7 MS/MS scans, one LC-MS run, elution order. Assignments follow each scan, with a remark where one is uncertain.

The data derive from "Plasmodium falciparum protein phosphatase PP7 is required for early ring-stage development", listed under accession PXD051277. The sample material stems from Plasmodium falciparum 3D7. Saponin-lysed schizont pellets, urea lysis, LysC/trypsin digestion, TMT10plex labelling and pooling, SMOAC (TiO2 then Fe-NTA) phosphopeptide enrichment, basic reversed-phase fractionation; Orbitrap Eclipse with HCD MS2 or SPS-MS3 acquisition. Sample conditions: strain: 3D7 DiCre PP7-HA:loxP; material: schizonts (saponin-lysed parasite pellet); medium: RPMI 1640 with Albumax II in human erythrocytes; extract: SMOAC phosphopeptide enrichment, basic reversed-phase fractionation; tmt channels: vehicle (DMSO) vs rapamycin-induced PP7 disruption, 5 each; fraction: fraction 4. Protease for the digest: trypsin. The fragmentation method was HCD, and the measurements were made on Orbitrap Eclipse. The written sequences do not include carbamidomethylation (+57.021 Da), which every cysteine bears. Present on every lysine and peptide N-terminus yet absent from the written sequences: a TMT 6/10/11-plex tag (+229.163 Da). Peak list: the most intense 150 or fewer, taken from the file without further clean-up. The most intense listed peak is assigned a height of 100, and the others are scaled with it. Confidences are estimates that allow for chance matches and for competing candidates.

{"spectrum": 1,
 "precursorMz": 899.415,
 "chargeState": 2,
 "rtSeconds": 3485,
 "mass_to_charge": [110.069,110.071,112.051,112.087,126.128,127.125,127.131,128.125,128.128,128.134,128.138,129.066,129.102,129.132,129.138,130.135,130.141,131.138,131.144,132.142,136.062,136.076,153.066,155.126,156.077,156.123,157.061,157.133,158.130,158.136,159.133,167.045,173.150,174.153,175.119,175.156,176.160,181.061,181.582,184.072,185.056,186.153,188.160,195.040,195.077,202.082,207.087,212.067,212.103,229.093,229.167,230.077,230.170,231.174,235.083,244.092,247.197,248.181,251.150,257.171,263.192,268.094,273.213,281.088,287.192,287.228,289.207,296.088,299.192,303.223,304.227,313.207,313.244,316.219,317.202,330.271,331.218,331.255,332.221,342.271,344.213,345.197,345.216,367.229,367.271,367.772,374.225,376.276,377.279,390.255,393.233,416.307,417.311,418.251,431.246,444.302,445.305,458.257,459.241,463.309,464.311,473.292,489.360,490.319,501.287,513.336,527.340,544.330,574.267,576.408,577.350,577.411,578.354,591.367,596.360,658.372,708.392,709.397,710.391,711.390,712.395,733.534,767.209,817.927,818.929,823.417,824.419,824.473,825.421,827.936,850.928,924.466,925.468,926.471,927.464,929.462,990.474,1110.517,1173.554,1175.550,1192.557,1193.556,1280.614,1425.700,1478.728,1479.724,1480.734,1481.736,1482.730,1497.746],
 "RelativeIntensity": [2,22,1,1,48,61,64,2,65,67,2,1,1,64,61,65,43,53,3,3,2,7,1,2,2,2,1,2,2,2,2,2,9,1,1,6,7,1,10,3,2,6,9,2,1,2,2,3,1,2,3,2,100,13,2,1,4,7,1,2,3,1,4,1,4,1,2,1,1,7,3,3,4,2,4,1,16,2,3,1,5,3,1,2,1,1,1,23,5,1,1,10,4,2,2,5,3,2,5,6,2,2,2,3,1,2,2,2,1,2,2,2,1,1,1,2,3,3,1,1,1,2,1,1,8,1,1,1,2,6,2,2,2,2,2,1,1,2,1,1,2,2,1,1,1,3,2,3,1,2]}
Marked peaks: 376.276 is y1 | 463.309 is y2 | 577.350 is y3 | 708.392 is y4 | 823.417 is y5 | 924.466 is y6 | 331.218 is b1 | 444.302 is b2 | 527.340 is b3-CH4SO | 303.223 is a1 | 416.307 is a2 | 230.170 is cleaved tag | 126.128 is reporter ion | 127.125 is reporter ion | 127.131 is reporter ion | 128.125 is reporter ion | 128.128 is reporter ion | 128.134 is reporter ion | 128.138 is reporter ion | 129.132 is reporter ion | 129.138 is reporter ion | 130.135 is reporter ion | 130.141 is reporter ion | 131.138 is reporter ion | 131.144 is reporter ion | 132.142 is reporter ion 13C | 231.174 is cleaved tag 13C | 304.227 is a1 13C | 332.221 is b1 13C | 377.279 is y1 13C | 417.311 is a2 13C | 445.305 is b2 13C | 464.311 is y2 13C | 578.354 is y3 13C | 709.397 is y4 13C | 824.419 is y5 13C | 925.468 is y6 13C | 926.471 is y6 13C2
Ranked matches:
1) TIM(ox)S(ph)DTDMNSK isolated at M+1 [90%]
Backbone bonds with an ion: 8 of 10

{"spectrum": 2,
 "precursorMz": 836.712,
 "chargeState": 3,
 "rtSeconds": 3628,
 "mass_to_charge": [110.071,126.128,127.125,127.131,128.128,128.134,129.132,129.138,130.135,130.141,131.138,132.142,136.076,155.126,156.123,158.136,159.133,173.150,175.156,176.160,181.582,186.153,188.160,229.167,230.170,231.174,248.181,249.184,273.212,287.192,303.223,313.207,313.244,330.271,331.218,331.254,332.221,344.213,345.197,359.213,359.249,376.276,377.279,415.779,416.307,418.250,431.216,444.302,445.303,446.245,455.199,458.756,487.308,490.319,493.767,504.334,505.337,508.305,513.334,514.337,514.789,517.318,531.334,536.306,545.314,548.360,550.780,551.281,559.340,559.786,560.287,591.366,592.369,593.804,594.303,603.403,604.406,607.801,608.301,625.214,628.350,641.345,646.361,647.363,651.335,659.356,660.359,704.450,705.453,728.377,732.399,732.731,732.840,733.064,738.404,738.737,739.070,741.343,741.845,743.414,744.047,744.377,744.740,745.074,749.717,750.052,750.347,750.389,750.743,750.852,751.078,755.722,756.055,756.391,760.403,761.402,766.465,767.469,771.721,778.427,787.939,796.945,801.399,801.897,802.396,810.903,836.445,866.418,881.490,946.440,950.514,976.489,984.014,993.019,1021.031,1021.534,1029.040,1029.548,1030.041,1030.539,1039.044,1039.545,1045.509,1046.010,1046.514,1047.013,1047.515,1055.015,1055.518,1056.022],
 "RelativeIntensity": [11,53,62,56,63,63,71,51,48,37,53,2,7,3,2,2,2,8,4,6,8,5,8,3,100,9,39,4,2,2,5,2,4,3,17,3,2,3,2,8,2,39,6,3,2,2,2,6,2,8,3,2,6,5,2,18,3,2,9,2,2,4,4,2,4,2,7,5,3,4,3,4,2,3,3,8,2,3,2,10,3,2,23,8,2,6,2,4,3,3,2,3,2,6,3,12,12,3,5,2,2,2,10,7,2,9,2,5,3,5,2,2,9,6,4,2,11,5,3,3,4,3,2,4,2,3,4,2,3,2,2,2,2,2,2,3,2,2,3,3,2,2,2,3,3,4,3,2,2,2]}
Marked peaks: 376.276 is y1 | 504.334 is y2 | 603.403 is y3 | 766.465 is y4 | 881.490 is y5 | 331.218 is b1 | 444.302 is b2 | 531.334 is b3 | 646.361 is b4 | 760.403 is b5 | 458.756 is b6 2+ | 359.249 is y1-NH3 | 487.308 is y2-NH3 | 950.514 is y6-H3PO4 | 628.350 is b4-H2O | 550.780 is b8-H3PO4 2+ | 607.801 is b9-H3PO4 2+ | 303.223 is a1 | 416.307 is a2 | 136.076 is immonium Y | 230.170 is cleaved tag | 126.128 is reporter ion | 127.125 is reporter ion | 127.131 is reporter ion | 128.128 is reporter ion | 128.134 is reporter ion | 129.132 is reporter ion | 129.138 is reporter ion | 130.135 is reporter ion | 130.141 is reporter ion | 131.138 is reporter ion | 132.142 is reporter ion 13C | 231.174 is cleaved tag 13C | 332.221 is b1 13C | 377.279 is y1 13C | 445.303 is b2 13C | 505.337 is y2 13C | 551.281 is b8-H3PO4 2+ 13C | 604.406 is y3 13C | 608.301 is b9-H3PO4 2+ 13C | 647.363 is b4 13C | 761.402 is b5 13C | 767.469 is y4 13C
Ranked matches:
1) TISDNRS(ph)DNM(ox)S(ph)DYVQK isolated at M+1 [90%]
Backbone bonds with an ion: 11 of 15

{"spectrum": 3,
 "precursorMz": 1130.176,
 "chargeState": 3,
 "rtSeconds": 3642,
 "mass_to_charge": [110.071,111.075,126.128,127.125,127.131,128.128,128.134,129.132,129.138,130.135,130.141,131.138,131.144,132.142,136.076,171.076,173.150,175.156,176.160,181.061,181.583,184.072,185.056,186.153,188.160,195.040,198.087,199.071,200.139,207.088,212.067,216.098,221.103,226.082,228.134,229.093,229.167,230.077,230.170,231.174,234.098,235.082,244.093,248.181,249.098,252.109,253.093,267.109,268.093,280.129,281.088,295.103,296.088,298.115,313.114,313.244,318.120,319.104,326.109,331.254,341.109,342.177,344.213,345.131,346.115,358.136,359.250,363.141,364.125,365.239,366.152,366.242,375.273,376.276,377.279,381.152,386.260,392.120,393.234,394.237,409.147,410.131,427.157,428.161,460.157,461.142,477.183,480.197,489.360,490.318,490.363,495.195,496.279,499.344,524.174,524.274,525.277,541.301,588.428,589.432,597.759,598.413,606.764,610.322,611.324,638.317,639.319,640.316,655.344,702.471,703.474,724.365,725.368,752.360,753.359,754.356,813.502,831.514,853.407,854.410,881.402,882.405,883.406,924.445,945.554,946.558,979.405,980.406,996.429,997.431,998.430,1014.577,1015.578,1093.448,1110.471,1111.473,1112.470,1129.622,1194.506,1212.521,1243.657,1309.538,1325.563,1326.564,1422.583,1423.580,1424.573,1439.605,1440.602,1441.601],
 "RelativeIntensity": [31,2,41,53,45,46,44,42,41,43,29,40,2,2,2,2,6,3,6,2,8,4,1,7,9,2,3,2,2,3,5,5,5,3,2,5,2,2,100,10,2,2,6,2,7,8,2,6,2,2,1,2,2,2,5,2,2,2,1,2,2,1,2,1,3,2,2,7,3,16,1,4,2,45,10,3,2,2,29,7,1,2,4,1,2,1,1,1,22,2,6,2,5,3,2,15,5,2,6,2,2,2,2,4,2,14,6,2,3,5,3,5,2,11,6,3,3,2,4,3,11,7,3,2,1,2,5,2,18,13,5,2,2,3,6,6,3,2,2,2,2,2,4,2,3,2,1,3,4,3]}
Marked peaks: 376.276 is y1 | 489.360 is y2 | 588.428 is y3 | 702.471 is y4 | 831.514 is y5 | 945.554 is y6 | 393.234 is b1 | 524.274 is b2 | 638.317 is b3 | 752.360 is b4 | 881.402 is b5 | 996.429 is b6 | 1110.471 is b7 | 1325.563 is b9 | 1439.605 is b10 | 359.250 is y1-NH3 | 813.502 is y5-H2O | 1014.577 is y7-H3PO4 | 979.405 is b6-NH3 | 1093.448 is b7-NH3 | 1422.583 is b10-NH3 | 365.239 is a1 | 496.279 is a2 | 610.322 is a3 | 724.365 is a4 | 853.407 is a5 | 198.087 is internal-NT-H2O | 200.139 is internal-NI-CO | 216.098 is internal-NT | 226.082 is internal-NE-H2O | 228.134 is internal-NI | 229.093 is internal-NN | 230.077 is internal-DN | 244.093 is internal-NE | 249.098 is internal-EH-H2O | 252.109 is internal-HN | 267.109 is internal-EH | 342.177 is internal-NNI | 358.136 is internal-NNE | 363.141 is internal-NEH-H2O | 366.152 is internal-HNN | 381.152 is internal-NEH | 480.197 is internal-HNNN | 495.195 is internal-NEHN | 110.071 is immonium H | 136.076 is immonium Y | 230.170 is cleaved tag | 126.128 is reporter ion | 127.125 is reporter ion | 127.131 is reporter ion | 128.128 is reporter ion | 128.134 is reporter ion | 129.132 is reporter ion | 129.138 is reporter ion | 130.135 is reporter ion | 130.141 is reporter ion | 131.138 is reporter ion | 131.144 is reporter ion | 111.075 is immonium H 13C | 132.142 is reporter ion 13C | 231.174 is cleaved tag 13C | 366.242 is a1 13C | 377.279 is y1 13C | 394.237 is b1 13C | 490.363 is y2 13C | 525.277 is b2 13C | 589.432 is y3 13C | 611.324 is a3 13C | 639.319 is b3 13C | 703.474 is y4 13C | 725.368 is a4 13C | 753.359 is b4 13C | 754.356 is b4 13C2 | 854.410 is a5 13C | 882.405 is b5 13C | 883.406 is b5 13C2 | 946.558 is y6 13C | 980.406 is b6-NH3 13C | 997.431 is b6 13C | 998.430 is b6 13C2 | 1015.578 is y7-H3PO4 13C | 1111.473 is b7 13C | 1112.470 is b7 13C2 | 1326.564 is b9 13C | 1423.580 is b10-NH3 13C | 1424.573 is b10-NH3 13C2 | 1440.602 is b10 13C | 1441.601 is b10 13C2
Ranked matches:
1) YMNNEDNTNNINEHNNNS(ph)NENVIK isolated at M+2 [80%]
2) YMNNEDNTNNINEHNNN(deam)S(ph)NENVIK isolated at M+1 [5%]
3) YMNNEDNTNNINEHNN(deam)NS(ph)NENVIK isolated at M+1 [5%]

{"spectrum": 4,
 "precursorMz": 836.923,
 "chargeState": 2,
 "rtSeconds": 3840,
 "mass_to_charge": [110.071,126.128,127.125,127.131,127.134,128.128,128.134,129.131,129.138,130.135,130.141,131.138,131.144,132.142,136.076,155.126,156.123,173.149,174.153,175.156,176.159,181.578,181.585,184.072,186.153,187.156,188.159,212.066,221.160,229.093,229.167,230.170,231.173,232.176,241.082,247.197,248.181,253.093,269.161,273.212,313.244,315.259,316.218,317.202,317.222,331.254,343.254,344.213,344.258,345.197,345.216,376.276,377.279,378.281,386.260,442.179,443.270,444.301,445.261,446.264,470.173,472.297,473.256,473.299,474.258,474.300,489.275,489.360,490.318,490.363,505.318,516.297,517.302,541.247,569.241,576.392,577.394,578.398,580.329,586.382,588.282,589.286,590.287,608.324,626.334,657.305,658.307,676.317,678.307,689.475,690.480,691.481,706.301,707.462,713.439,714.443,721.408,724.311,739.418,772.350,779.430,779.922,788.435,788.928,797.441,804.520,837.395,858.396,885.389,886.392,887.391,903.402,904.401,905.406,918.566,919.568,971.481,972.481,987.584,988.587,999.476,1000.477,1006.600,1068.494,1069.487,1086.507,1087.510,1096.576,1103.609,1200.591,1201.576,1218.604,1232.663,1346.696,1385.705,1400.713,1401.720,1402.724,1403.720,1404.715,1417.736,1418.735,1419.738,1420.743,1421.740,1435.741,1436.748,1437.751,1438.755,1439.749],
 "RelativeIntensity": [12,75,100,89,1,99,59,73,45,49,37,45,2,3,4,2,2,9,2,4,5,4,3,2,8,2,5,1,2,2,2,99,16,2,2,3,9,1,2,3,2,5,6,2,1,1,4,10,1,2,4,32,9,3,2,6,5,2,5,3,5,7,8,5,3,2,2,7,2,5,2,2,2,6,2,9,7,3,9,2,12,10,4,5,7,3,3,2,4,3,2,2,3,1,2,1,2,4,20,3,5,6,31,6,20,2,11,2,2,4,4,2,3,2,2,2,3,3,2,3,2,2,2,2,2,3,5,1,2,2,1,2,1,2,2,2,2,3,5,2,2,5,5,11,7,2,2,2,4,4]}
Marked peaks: 376.276 is y1 | 489.360 is y2 | 576.392 is y3 | 689.475 is y4 | 344.213 is b1 | 473.256 is b2 | 588.282 is b3 | 657.305 is b4-H3PO4 | 885.389 is b6-H3PO4 | 316.218 is a1 | 445.261 is a2 | 230.170 is cleaved tag | 126.128 is reporter ion | 127.125 is reporter ion | 127.131 is reporter ion | 127.134 is reporter ion | 128.128 is reporter ion | 128.134 is reporter ion | 129.131 is reporter ion | 129.138 is reporter ion | 130.135 is reporter ion | 130.141 is reporter ion | 131.138 is reporter ion | 131.144 is reporter ion | 132.142 is reporter ion 13C | 231.173 is cleaved tag 13C | 232.176 is cleaved tag 13C2 | 317.222 is a1 13C | 345.216 is b1 13C | 377.279 is y1 13C | 378.281 is y1 13C2 | 446.264 is a2 13C | 474.258 is b2 13C | 577.394 is y3 13C | 578.398 is y3 13C2 | 589.286 is b3 13C | 590.287 is b3 13C2 | 658.307 is b4-H3PO4 13C | 690.480 is y4 13C | 691.481 is y4 13C2 | 886.392 is b6-H3PO4 13C | 887.391 is b6-H3PO4 13C2
Ranked matches:
1) NEDS(ph)NNLSLK isolated at M+1 [95%]
Backbone bonds with an ion: 7 of 9

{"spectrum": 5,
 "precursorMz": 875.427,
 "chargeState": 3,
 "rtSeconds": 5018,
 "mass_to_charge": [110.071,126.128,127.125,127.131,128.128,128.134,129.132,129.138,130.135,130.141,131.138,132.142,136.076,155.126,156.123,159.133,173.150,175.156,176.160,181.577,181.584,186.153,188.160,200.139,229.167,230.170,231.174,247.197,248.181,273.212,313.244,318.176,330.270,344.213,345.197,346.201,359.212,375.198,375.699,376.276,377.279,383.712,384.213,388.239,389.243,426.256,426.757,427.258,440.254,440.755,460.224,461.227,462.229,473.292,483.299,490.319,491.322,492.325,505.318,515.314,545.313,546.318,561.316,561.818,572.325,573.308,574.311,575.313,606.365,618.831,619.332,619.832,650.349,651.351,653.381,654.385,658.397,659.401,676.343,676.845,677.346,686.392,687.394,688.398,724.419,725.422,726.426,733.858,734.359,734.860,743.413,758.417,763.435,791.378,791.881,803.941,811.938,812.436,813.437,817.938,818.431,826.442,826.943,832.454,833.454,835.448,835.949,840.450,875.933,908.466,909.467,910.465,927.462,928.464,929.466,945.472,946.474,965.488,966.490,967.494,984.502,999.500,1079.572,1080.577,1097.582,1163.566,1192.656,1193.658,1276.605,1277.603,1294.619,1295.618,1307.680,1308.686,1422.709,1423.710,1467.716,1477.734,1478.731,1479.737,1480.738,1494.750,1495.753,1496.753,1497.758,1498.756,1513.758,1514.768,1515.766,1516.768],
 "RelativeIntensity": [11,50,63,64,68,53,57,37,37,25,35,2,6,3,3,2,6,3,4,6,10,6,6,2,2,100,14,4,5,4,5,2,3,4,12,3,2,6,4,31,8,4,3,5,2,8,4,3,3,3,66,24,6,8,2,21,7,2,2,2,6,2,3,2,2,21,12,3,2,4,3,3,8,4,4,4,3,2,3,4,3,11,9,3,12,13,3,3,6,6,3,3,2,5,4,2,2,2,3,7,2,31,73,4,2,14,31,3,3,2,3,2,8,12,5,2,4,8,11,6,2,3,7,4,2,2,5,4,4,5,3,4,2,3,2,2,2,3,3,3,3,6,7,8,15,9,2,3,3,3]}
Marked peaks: 376.276 is y1 | 490.319 is y2 | 650.349 is y3 | 763.435 is y4 | 359.212 is b1 | 515.314 is b2 | 383.712 is b4 2+ | 440.254 is b5 2+ | 561.316 is b7 2+ | 618.831 is b8 2+ | 676.343 is b9 2+ | 733.858 is b10 2+ | 473.292 is y2-NH3 | 832.454 is y5-H3PO4 | 318.176 is b3-NH3 2+ | 375.198 is b4-NH3 2+ | 110.071 is immonium H | 230.170 is cleaved tag | 126.128 is reporter ion | 127.125 is reporter ion | 127.131 is reporter ion | 128.128 is reporter ion | 128.134 is reporter ion | 129.132 is reporter ion | 129.138 is reporter ion | 130.135 is reporter ion | 130.141 is reporter ion | 131.138 is reporter ion | 132.142 is reporter ion 13C | 231.174 is cleaved tag 13C | 375.699 is b4-NH3 2+ 13C | 377.279 is y1 13C | 384.213 is b4 2+ 13C | 440.755 is b5 2+ 13C | 491.322 is y2 13C | 492.325 is y2 13C2 | 561.818 is b7 2+ 13C | 619.332 is b8 2+ 13C | 619.832 is b8 2+ 13C2 | 651.351 is y3 13C | 676.845 is b9 2+ 13C | 677.346 is b9 2+ 13C2 | 734.359 is b10 2+ 13C | 734.860 is b10 2+ 13C2 | 833.454 is y5-H3PO4 13C
Ranked matches:
1) ERHNIIEDDDNIS(ph)LCNK isolated at M+1 [90%]
Backbone bonds with an ion: 12 of 16

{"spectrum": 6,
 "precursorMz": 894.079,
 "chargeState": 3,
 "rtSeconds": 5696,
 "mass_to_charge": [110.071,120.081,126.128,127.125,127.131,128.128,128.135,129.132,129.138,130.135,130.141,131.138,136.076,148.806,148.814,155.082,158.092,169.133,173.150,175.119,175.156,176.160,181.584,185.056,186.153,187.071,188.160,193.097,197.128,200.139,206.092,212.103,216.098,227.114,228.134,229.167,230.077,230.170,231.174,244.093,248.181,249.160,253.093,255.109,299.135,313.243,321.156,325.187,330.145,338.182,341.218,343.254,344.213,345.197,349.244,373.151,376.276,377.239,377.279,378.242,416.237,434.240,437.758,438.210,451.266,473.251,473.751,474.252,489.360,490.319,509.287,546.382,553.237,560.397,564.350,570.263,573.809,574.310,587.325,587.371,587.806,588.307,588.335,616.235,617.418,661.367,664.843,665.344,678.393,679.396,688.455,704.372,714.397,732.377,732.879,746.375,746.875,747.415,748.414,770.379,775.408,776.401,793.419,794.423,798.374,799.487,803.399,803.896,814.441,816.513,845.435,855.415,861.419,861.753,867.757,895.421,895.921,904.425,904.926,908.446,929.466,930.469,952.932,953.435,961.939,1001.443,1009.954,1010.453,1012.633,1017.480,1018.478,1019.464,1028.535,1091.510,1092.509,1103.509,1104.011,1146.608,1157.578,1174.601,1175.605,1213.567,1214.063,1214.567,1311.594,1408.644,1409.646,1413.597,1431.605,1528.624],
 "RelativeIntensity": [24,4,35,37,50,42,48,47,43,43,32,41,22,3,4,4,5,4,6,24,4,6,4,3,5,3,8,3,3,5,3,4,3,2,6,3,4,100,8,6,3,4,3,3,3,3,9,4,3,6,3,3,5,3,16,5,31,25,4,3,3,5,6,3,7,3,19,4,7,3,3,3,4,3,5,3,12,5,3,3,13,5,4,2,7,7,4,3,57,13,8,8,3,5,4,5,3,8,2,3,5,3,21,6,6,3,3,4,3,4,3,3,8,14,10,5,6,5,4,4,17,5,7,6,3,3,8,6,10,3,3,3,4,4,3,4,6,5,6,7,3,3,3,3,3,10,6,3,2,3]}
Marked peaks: 175.119 is y1 | 338.182 is y2 | 451.266 is y3 | 564.350 is y4 | 678.393 is y5 | 793.419 is y6 | 908.446 is y7 | 377.239 is b1 | 588.335 is b3 | 416.237 is b5 2+ | 473.751 is b6 2+ | 1174.601 is b8 | 587.806 is b8 2+ | 664.843 is b10 2+ | 746.375 is b11 2+ | 803.399 is b12 2+ | 158.092 is y1-NH3 | 321.156 is y2-NH3 | 434.240 is y3-NH3 | 661.367 is y5-NH3 | 776.401 is y6-NH3 | 1091.510 is y9-H3PO4 | 1311.594 is y11-H3PO4 | 1408.644 is y12-H3PO4 | 1103.509 is y19-H3PO4 2+ | 814.441 is b5-NH3 | 929.466 is b6-NH3 | 1028.535 is b7-NH3 | 1157.578 is b8-NH3 | 952.932 is b15-H3PO4 2+ | 1009.954 is b16-H3PO4 2+ | 349.244 is a1 | 1146.608 is a8 | 861.419 is parent-H3PO4 3+ | 155.082 is internal-PG | 200.139 is internal-NI-CO | 212.103 is internal-PN | 228.134 is internal-NI | 230.077 is internal-N(deam)N | 299.135 is internal-PNS | 341.218 is internal-NIL | 570.263 is internal-PNSRD | 120.081 is immonium F | 136.076 is immonium Y | 230.170 is cleaved tag | 126.128 is reporter ion | 127.125 is reporter ion | 127.131 is reporter ion | 128.128 is reporter ion | 128.135 is reporter ion | 129.132 is reporter ion | 129.138 is reporter ion | 130.135 is reporter ion | 130.141 is reporter ion | 131.138 is reporter ion | 231.174 is cleaved tag 13C | 378.242 is b1 13C | 474.252 is b6 2+ 13C | 588.307 is b8 2+ 13C | 665.344 is b10 2+ 13C | 679.396 is y5 13C | 746.875 is b11 2+ 13C | 794.423 is y6 13C | 803.896 is b12 2+ 13C | 861.753 is parent-H3PO4 3+ 13C | 930.469 is b6-NH3 13C | 953.435 is b15-H3PO4 2+ 13C | 1010.453 is b16-H3PO4 2+ 13C | 1092.509 is y9-H3PO4 13C | 1104.011 is y19-H3PO4 2+ 13C | 1175.605 is b8 13C | 1409.646 is y12-H3PO4 13C
Ranked matches:
1) FPNSRDVEPGYNS(ph)DN(deam)NILYR [90%]
Backbone bonds with an ion: 15 of 19

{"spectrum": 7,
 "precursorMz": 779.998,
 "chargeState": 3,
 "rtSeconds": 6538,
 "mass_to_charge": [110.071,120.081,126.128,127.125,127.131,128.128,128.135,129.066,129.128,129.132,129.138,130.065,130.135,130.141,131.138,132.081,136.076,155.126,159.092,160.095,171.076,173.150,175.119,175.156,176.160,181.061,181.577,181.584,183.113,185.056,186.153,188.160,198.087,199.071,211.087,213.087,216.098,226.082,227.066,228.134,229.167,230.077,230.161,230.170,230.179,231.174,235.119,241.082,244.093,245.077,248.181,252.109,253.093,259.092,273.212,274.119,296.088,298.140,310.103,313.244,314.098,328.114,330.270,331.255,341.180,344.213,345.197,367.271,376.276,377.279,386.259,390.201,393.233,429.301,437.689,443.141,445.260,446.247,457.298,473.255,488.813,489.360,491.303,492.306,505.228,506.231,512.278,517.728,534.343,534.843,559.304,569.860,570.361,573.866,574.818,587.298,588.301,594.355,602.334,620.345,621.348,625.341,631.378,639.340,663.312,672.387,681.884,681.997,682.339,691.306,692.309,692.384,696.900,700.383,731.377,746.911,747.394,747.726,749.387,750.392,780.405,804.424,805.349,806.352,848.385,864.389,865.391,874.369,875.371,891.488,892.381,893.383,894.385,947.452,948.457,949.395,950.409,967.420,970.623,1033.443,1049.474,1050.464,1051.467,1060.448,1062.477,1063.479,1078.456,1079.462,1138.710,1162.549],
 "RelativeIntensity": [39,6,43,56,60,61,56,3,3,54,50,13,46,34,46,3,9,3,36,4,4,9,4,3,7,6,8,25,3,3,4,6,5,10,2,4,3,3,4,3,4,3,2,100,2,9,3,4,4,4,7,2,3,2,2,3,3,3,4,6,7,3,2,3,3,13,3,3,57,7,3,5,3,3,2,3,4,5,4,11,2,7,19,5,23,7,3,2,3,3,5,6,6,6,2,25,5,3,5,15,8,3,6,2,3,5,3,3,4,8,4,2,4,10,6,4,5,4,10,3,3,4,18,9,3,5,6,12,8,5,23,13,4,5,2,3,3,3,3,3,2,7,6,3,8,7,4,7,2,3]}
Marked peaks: 376.276 is y1 | 491.303 is y2 | 620.345 is y3 | 749.387 is y4 | 390.201 is b1 | 505.228 is b2 | 691.306 is b3 | 805.349 is b4 | 892.381 is b5 | 1078.456 is b6 | 602.334 is y3-H2O | 731.377 is y4-H2O | 947.452 is y6-H3PO4 | 1062.477 is y7-H3PO4 | 874.369 is b5-H2O | 1060.448 is b6-H2O | 663.312 is a3 | 864.389 is a5 | 1050.464 is a6 | 159.092 is immonium W | 230.170 is cleaved tag | 126.128 is reporter ion | 127.125 is reporter ion | 127.131 is reporter ion | 128.128 is reporter ion | 128.135 is reporter ion | 129.128 is reporter ion | 129.132 is reporter ion | 129.138 is reporter ion | 130.135 is reporter ion | 130.141 is reporter ion | 131.138 is reporter ion | 160.095 is immonium W 13C | 231.174 is cleaved tag 13C | 377.279 is y1 13C | 492.306 is y2 13C | 506.231 is b2 13C | 621.348 is y3 13C | 692.309 is b3 13C | 750.392 is y4 13C | 806.352 is b4 13C | 865.391 is a5 13C | 875.371 is b5-H2O 13C | 893.383 is b5 13C | 894.385 is b5 13C2 | 948.457 is y6-H3PO4 13C | 1051.467 is a6 13C | 1063.479 is y7-H3PO4 13C | 1079.462 is b6 13C
Ranked matches:
1) CDWNSWVDT(ph)DEEDK isolated at M+1 [99%]
Backbone bonds with an ion: 10 of 13